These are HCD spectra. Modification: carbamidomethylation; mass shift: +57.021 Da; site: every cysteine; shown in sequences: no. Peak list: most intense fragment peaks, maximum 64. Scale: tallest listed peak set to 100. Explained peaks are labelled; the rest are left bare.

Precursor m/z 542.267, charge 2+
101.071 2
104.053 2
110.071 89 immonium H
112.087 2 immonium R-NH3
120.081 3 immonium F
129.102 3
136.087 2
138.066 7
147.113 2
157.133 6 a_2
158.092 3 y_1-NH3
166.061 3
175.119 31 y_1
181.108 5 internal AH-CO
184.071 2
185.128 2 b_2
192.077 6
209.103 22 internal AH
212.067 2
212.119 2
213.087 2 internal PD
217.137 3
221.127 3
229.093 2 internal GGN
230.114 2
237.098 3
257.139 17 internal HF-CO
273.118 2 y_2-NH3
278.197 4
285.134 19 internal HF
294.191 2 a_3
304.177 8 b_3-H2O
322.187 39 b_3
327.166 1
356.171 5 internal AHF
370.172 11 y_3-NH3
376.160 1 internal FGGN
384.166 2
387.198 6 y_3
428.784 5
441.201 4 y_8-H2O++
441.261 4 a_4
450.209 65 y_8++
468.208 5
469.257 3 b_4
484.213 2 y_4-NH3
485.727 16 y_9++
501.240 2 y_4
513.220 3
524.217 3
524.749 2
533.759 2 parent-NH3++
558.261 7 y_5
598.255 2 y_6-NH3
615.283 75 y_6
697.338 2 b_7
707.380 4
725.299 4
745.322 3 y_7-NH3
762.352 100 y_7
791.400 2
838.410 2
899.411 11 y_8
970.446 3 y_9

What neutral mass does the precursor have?
A neutral mass of 1082.519 Da follows from (m/z − 1.00728) × 2.

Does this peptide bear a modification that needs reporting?
No modification to report.

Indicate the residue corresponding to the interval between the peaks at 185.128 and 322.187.
Spacing 137.059 -> histidine (H), residue mass 137.059.

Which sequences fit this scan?
IAHFGGNPDR (prob. 90%)

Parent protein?
Cocaine esterase (CES2, O00748), residues 212 to 221.